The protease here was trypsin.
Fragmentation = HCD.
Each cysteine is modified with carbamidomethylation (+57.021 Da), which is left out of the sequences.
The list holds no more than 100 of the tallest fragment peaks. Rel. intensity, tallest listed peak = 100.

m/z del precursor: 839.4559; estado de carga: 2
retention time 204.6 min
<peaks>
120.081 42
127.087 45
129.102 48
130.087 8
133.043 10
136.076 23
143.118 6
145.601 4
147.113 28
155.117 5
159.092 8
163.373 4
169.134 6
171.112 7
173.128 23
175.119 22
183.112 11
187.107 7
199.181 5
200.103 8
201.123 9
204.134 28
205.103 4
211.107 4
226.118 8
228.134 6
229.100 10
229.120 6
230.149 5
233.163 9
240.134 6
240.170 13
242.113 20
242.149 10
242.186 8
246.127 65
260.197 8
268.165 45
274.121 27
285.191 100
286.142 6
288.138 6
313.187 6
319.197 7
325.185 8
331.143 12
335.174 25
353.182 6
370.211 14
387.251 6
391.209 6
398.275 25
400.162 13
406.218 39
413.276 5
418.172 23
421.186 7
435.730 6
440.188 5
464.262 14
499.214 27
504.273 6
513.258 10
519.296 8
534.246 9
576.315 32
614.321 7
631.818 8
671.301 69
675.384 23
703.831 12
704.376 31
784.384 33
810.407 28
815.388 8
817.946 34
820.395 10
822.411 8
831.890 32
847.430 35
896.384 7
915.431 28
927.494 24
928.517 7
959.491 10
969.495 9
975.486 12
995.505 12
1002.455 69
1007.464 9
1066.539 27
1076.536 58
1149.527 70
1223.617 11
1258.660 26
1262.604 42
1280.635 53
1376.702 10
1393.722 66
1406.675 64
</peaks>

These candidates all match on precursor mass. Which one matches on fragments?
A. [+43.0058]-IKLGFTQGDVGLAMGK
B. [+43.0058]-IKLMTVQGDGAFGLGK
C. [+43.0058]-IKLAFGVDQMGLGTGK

Final answer: A, [+43.0058]-IKLGFTQGDVGLAMGK. Matched fragment ions of the b and y series: 15 for A, 6 for B and 6 for C.

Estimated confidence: 99%
Annotation:
147.113  y1
204.134  y2
335.174  y3
406.218  y4
519.296  y5
576.315  y6
675.384  y7
847.430  y9
975.486  y10
1076.536  y11
1223.617  y12
1280.635  y13
1393.722  y14
285.191  b2
398.275  b3
130.087  y1-NH3
187.107  y2-NH3
1262.604  y13-H2O
631.818  y13-H2O^2
1376.702  y14-NH3
268.165  b2-NH3
129.102  a1
242.149  internal GLA
120.081  Imm-F